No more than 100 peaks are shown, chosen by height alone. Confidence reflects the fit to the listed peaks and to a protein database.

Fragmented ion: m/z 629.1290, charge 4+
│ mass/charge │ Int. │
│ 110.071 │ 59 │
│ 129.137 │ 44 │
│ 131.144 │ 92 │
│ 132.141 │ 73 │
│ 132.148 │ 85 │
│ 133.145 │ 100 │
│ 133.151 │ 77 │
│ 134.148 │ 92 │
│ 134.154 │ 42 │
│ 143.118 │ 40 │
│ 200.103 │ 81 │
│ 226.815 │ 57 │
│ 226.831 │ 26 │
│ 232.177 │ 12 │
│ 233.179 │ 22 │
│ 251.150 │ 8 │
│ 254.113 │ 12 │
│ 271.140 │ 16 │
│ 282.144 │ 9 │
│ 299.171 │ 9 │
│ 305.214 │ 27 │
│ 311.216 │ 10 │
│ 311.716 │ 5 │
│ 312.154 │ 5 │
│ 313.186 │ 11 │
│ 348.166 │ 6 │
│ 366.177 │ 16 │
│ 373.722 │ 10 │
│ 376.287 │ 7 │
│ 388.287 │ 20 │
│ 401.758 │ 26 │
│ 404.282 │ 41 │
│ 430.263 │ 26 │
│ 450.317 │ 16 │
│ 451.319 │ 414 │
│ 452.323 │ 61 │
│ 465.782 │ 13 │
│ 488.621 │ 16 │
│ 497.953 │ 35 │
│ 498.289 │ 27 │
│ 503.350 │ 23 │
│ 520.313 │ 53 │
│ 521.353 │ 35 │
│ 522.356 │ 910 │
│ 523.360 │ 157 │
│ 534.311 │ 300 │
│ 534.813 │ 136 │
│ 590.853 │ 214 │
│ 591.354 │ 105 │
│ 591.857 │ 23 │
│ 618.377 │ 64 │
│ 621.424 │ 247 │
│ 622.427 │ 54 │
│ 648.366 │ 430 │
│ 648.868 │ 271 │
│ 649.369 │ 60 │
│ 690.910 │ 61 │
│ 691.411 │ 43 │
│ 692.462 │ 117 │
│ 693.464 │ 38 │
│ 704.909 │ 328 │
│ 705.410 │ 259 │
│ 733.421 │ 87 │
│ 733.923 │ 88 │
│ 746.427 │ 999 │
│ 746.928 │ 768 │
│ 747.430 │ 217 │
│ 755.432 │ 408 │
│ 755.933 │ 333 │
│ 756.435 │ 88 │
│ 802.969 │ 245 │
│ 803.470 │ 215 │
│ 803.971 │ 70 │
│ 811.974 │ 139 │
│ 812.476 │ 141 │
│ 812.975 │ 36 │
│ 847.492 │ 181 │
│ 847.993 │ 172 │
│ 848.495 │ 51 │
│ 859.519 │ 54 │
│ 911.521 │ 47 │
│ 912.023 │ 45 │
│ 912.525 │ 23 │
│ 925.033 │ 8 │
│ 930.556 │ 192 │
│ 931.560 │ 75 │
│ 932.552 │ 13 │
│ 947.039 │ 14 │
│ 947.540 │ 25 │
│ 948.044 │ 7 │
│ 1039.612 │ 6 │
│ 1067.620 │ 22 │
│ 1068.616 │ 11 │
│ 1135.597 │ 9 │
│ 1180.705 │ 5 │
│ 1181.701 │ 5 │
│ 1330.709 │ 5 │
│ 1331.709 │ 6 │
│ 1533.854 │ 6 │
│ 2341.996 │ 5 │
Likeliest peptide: [TMTpro]-VVDQLAHIDLTLAQAVAK[TMTpro]
Estimated probability: 0.99
Modifications: a TMTpro tag on the N-terminus and a TMTpro tag on K18
Formula: C101[13C]14H195N25[15N]4O32
Monoisotopic mass: 2512.4874 Da
Error: -0.2 ppm
Share of listed intensity explained: 73%
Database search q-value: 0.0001
Peak identities: y1 +K[TMTpro] (451.32), y2 +A (522.36), y3 +V (621.42), y3++ (311.22), y4 +A (692.46), b1 +[TMTpro]-V (404.28), b2 +V (503.35), b3 +D (618.38), b5 +QL (859.52), b6 +A (930.56), b7 +H (1067.62), b7++ (534.31), b8 +I (1180.71), b8++ (590.85), b9++ +D (648.37), b10++ +L (704.91), b11++ +T (755.43), b12++ +L (811.97), b13++ +A (847.49), b14++ +Q (911.52), b15++ +A (947.04), b12-H2O++ (802.97), a1 (376.29), internal-AQ (200.10), internal-HI (251.15), internal-AQA (271.14), internal-QAV (299.17), internal-QLA (313.19), internal-HID (366.18), imm H (110.07), cleaved tag (305.21), reporter ion (129.14), reporter ion (131.14), reporter ion (132.14), reporter ion (132.15), reporter ion (133.15), reporter ion (133.15), reporter ion (134.15), reporter ion (134.15), y3++ isotope (311.72), y1 isotope (452.32), y2 isotope (523.36), b7++ isotope (534.81), b8++ isotope (591.35), b8++ 2nd isotope (591.86), y3 isotope (622.43), b9++ isotope (648.87), b9++ 2nd isotope (649.37), y4 isotope (693.46), b10++ isotope (705.41), b11++ isotope (755.93), b11++ 2nd isotope (756.44), b12-H2O++ isotope (803.47), b12-H2O++ 2nd isotope (803.97), b12++ isotope (812.48), b12++ 2nd isotope (812.98), b13++ isotope (847.99), b13++ 2nd isotope (848.50), b14++ isotope (912.02), b14++ 2nd isotope (912.53), b6 isotope (931.56), b15++ isotope (947.54), b15++ 2nd isotope (948.04), b7 isotope (1068.62), b8 isotope (1181.70)

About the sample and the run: Proteins were proteolysed with trypsin. Instrument used: Orbitrap Fusion Lumos.